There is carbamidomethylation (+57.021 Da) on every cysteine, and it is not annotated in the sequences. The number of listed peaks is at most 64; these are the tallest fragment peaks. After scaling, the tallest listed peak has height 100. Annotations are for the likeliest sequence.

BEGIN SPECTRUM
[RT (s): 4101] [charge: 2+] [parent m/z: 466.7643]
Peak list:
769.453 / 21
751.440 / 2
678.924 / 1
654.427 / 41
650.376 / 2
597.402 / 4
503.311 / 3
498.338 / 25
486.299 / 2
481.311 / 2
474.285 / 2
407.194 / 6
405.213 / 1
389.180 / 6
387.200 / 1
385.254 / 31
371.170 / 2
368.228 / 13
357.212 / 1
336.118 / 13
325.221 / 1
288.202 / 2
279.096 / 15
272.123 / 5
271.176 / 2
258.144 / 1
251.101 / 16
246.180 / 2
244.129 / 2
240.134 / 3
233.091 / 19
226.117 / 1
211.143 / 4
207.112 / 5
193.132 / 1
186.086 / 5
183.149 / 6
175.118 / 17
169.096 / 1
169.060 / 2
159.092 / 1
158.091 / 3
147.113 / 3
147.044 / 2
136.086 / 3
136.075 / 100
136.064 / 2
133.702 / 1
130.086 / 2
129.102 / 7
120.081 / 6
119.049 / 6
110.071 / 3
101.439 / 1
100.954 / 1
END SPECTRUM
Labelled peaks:
  136.075 imm(Y)
  158.091 y1-NH3
  175.118 y1
  183.149 internal IP-CO
  211.143 internal IP
  251.101 a2
  271.176 y2-NH3
  272.123 internal DGV
  279.096 b2
  288.202 y2
  336.118 b3
  368.228 y3-NH3
  385.254 y3
  481.311 y4-NH3
  498.338 y4
  597.402 y5
  654.427 y6
  751.440 y7-H2O
  769.453 y7
Putative peptide: YDGVIPIR - 99%
Mods: none
Elemental formula: C43H69N11O12
Error: +1.4 ppm
Matched intensity: 75%
Observed mass: 931.514 Da
Stretches of unproven order: none

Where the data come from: The peptides come from proteins digested with trypsin. Spectra were acquired by HCD fragmentation; the instrument was Q Exactive.